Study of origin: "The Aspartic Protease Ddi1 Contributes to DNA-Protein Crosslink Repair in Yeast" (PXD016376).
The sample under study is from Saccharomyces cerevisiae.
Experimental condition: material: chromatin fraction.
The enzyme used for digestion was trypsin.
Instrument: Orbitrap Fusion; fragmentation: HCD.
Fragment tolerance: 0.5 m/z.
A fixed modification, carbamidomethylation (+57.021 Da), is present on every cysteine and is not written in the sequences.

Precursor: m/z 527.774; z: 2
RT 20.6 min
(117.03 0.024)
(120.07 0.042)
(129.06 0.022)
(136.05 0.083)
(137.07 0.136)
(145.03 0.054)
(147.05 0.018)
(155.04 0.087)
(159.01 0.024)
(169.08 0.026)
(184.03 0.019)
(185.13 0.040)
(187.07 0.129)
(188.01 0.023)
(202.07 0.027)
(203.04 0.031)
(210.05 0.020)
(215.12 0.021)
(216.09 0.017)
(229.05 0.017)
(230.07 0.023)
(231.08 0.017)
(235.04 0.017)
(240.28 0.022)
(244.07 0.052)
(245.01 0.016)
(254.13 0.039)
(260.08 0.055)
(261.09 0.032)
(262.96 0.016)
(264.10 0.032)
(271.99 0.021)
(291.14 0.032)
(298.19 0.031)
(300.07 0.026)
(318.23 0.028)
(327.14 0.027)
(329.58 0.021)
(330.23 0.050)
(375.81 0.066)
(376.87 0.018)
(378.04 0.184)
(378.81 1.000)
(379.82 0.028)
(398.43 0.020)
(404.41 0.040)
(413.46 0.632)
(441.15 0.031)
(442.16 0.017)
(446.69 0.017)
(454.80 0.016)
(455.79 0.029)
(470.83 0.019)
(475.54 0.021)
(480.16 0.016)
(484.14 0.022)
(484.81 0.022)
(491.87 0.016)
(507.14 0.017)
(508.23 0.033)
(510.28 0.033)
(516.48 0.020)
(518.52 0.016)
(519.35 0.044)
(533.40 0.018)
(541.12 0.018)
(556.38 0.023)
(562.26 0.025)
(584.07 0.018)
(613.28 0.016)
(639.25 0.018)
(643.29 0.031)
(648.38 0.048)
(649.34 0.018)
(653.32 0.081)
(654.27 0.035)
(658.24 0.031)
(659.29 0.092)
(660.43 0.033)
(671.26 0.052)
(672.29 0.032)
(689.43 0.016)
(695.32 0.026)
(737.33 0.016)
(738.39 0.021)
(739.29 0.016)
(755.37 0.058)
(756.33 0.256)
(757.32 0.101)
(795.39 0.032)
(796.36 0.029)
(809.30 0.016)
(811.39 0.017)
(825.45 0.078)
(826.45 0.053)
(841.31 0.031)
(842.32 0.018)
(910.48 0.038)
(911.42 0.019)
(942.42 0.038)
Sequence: SGDFDEIK[+8.0142]K[+8.0142] (highly likely, 90%)
Modifications: a heavy SILAC label on K8 and a heavy SILAC label on K9 | Calculated monoisotopic mass: 1053.5313 Da | Matched intensity: 12% | Cleavages seen: 6 of 8 | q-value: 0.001 | From protein: Replication factor C subunit 2 (RFC2, P40348) | Residues: 277-285 | Taxon: Saccharomyces cerevisiae | Order not fixed by the main ion series: S1-G2, D5-E6
Fragment matches: 117.03 = a2 | 120.07 = imm F | 137.07 = y1-H2O | 145.03 = b2 | 155.04 = y1 | 260.08 = b3 | 291.14 = y2 | 404.41 = y3 | 648.38 = y5 | 649.34 = y5 isotope | 795.39 = y6 | 910.48 = y7 | 911.42 = y7 isotope